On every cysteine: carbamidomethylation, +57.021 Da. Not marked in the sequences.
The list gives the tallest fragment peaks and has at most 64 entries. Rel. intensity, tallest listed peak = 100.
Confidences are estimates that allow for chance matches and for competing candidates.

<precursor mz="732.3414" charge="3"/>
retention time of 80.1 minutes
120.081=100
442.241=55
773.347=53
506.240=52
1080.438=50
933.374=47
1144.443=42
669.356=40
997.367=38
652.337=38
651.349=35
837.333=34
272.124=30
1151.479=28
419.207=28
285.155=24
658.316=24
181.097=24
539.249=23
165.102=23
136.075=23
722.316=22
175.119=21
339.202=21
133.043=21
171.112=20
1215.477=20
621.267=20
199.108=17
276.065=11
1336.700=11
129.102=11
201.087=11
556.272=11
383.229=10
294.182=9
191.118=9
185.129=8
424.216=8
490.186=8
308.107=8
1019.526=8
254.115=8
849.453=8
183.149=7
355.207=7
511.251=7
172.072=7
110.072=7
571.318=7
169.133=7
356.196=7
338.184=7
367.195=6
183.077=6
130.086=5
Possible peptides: {"EAALGNIPTIAFCDTDSPM(+15.99)R": "firm"}
Modifications: oxidation on M19 | Elemental formula: C92H147N25O33S2 | Theoretical neutral mass: 2194.0035 Da | Matched intensity: 83% | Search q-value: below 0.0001 | Precursor neutral mass: 2194.002 Da
Peak identities: y1 (175.119); y3 (419.207); y4 (506.240); y5 (621.267); y6 (722.316); y7 (837.333); y8 (997.367); y9 (1144.443); y10 (1215.477); b2 (201.087); b3 (272.124); b6 (556.272); b7 (669.356); y3-CH4SO (355.207); y4-CH4SO (442.241); y6-CH4SO (658.316); y7-CH4SO (773.347); y8-CH4SO (933.374); y8-H2O^2 (490.186); y9-CH4SO (1080.438); y10-CH4SO (1151.479); b2-H2O (183.077); b3-H2O (254.115); b4-H2O (367.195); b5-H2O (424.216); b6-NH3 (539.249); b7-H2O (651.349); b9-H2O (849.453); int. LG (171.112); int. GN (172.072); int. PT-H2O (181.097); int. AL (185.129); int. PT (199.108); int. CD (276.065); int. LGN (285.155); int. FC (308.107); int. ALGN (356.196); int. PTIA (383.229); imm. F (120.081); imm. C(cam) (133.043)

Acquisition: The sample material stems from Solanum lycopersicum. Recorded for this sample: strain: Micro-Tom; material: stamens from 10 mm floral buds. The proteins had been digested by trypsin. Acquired on Q Exactive.